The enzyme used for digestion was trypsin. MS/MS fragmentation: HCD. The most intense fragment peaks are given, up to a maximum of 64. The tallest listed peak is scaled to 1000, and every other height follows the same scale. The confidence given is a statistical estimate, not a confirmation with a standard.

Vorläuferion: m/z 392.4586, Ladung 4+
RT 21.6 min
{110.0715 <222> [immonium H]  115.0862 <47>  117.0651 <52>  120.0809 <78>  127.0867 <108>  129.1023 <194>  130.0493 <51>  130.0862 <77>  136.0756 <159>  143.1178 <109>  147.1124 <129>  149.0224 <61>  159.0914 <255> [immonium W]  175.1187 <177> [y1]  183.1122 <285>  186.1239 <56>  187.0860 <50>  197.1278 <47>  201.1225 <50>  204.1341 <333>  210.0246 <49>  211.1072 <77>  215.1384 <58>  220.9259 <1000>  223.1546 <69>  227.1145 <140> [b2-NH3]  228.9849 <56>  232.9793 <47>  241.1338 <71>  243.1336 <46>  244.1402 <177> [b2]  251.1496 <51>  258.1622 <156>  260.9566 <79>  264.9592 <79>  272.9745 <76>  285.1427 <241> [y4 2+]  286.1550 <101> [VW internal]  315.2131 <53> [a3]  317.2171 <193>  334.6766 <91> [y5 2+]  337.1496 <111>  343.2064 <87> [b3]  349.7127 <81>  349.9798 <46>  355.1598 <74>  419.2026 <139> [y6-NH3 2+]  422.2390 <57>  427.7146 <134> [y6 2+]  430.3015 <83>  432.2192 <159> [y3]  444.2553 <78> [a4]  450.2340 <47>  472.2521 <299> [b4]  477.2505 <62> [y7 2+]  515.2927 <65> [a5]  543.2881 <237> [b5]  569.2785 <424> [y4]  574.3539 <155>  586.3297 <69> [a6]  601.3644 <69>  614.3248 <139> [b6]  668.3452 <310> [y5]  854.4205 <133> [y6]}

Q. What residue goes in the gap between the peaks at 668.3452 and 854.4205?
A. The match is tryptophan (W): gap 186.0753, residue mass 186.0793.

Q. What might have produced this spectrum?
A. {"SRVEAAVWVHQER": "99%"}